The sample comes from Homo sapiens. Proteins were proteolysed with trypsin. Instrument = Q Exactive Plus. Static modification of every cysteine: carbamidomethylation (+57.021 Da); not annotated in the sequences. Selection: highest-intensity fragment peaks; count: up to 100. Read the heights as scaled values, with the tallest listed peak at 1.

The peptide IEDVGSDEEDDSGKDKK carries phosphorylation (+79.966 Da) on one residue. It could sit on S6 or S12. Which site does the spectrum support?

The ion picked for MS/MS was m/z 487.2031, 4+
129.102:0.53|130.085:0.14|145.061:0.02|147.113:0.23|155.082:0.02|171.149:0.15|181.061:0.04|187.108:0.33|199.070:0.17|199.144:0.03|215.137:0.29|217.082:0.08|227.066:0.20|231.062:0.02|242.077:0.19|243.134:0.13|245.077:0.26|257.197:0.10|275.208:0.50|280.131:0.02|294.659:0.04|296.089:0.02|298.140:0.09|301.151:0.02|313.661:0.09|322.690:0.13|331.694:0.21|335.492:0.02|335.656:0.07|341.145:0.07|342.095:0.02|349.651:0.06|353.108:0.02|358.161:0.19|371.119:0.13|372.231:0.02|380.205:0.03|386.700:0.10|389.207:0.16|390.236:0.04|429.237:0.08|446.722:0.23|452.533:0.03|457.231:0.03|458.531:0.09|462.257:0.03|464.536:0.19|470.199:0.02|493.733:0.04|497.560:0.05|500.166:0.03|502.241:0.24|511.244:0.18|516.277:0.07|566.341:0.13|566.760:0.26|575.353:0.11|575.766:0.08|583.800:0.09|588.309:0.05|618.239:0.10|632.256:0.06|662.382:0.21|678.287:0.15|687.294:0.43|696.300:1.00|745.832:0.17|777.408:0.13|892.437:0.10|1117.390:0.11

When tested against y6++ at 331.694, y8++ at 446.722 and y6 at 662.382, the placement at S6 holds and the placement at S12 does not. The modification is placed on S6, which gives IEDVGS(ph)DEEDDSGKDKK.

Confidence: very high, 99%
Annotation: y13-H3PO4++ 696.300, y1-H2O 129.102, y2 275.208, y3-NH3++ 187.108, a2 215.137, y10-H2O++ 566.760, internal-ED 245.077, y9-H2O++ 502.241, y1 147.113, y8++ 446.722, y6 662.382, y6++ 331.694, internal-ED-H2O 227.066, b3 358.161, y9++ 511.244, y14-H3PO4++ 745.832, y7++ 389.207, y1-NH3 130.085, y6-H2O++ 322.690, y7 777.408, b2 243.134, y5 575.353, y2-H2O 257.197, y8 892.437, internal-ED-CO 217.082, y10++ 575.766, a4 429.237, y3 390.236, b4 457.231, y7-H2O++ 380.205, internal-DD 231.062, internal-GKD 301.151, internal-SG 145.061